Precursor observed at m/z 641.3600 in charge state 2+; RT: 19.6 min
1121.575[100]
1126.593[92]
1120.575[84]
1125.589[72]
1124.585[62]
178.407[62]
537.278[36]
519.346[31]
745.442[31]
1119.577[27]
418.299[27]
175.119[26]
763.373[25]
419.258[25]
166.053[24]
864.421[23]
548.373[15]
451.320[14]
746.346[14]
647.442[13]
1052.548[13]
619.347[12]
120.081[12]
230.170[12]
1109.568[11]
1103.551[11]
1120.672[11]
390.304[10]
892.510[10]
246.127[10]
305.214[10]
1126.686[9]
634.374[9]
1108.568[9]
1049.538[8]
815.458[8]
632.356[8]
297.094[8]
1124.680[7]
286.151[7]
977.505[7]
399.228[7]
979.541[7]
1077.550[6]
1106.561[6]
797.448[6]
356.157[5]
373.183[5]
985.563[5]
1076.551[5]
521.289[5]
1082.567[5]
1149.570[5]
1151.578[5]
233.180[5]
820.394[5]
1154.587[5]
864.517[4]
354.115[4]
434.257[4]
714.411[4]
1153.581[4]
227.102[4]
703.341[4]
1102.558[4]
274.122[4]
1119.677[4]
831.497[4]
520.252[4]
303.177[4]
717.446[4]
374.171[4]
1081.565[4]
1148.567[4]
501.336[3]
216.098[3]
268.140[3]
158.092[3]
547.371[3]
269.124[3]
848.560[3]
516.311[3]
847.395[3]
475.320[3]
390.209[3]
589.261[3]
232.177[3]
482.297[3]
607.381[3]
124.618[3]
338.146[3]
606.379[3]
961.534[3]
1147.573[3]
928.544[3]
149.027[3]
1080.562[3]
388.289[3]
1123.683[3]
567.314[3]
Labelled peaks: 175.119 y1, 303.177 y2, 390.209 y3, 537.278 y4, 763.373 y6, 864.421 y7, 418.299 b1, 519.346 b2, 745.442 b4, 892.510 b5, 979.541 b6, 158.092 y1-NH3, 286.151 y2-NH3, 373.183 y3-NH3, 520.252 y4-NH3, 746.346 y6-NH3, 847.395 y7-NH3, 501.336 b2-H2O, 961.534 b6-H2O, 390.304 a1, 717.446 a4, 864.517 a5, 632.356 p-H2O++, 374.171 internal-PEF, 589.261 internal-PEFSQ, 120.081 imm F, 305.214 whole tag
Putative peptide: (tmtpro)-LTPEFSQR (confident)
PTMs: a TMTpro tag on the N-terminus
Chemical formula: C51[13C]7H93N13[15N]2O17
Theoretical neutral mass: 1280.7049 Da
Mass error: +0.4 ppm
Share of listed intensity explained: 26%
Backbone bonds with an ion: 6 of 7
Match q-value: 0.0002
Organism: Homo sapiens
Observed mass: 1280.705 Da
Order not shown by the fragments: P3-E4

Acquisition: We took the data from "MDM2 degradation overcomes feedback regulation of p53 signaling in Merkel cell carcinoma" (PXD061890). The sample was taken from Homo sapiens. The study tests whether degrading MDM2 (KTX-049, KT-253) activates p53 more potently than inhibiting it (DS-3032) in Merkel cell carcinoma. In this dataset, virus-positive MCC cell lines MKL-1 and WaGa were treated in triplicate with DMSO, KTX-049 or DS-3032 for 1 or 24 h. Their proteomes were profiled by TMT multiplexing, with each run being one fraction of a cell-line plex. The sample was digested using trypsin. The mass spectrometer used was Orbitrap Fusion Lumos, with HCD as the fragmentation method.